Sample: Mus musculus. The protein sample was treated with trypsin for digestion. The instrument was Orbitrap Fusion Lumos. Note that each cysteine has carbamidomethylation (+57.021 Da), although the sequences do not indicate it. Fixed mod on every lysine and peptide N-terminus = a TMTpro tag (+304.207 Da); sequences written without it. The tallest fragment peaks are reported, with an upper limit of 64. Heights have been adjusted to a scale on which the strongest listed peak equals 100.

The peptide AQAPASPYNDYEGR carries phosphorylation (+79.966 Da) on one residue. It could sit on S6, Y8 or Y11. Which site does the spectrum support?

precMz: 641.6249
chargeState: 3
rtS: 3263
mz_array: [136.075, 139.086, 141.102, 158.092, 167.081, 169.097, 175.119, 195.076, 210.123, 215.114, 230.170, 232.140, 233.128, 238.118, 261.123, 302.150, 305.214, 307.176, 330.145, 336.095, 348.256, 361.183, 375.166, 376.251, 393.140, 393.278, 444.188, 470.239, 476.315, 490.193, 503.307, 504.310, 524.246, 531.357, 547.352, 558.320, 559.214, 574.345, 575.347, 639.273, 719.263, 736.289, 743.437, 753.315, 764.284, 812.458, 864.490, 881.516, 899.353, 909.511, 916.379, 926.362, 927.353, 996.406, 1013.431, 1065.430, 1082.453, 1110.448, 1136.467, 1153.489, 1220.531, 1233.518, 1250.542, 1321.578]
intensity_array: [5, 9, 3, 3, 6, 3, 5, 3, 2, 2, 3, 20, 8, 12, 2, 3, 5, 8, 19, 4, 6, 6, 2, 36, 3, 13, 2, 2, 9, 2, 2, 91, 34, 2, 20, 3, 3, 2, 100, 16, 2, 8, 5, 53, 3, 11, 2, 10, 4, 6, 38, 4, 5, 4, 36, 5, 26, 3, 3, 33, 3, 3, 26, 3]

The assignment to S6 agrees with y7 at 916.379 and y8 at 1013.431, while the assignment to Y8 does not. The modification must be on S6, not on Y11, to fit y6 at 753.315, y7 at 916.379 and y8 at 1013.431. The modification is placed on S6, which gives AQAPAS[Phospho]PYNDYEGR.

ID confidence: 99%
Fragment ions:
136.08,imm. Y
141.10,AP-CO internal
158.09,y1-NH3
169.10,AP internal
175.12,y1
215.11,y2-NH3
232.14,y2
233.13,PY-CO internal
261.12,PY internal
305.21,intact tag
336.10,PAS[Phospho] internal
348.26,a1
361.18,y3
375.17,PYN internal
376.25,b1
393.14,YND internal
476.32,a2
490.19,PYND internal
504.31,b2
524.25,y4
547.35,a3
558.32,b3-NH3
575.35,b3
639.27,y5
736.29,y6-NH3
743.44,b5
753.32,y6
812.46,b6-H3PO4
899.35,y7-NH3
909.51,b7-H3PO4
916.38,y7
996.41,y8-NH3
1013.43,y8
1082.45,y9-H3PO4
1153.49,y10-H3PO4
1250.54,y11-H3PO4
1321.58,y12-H3PO4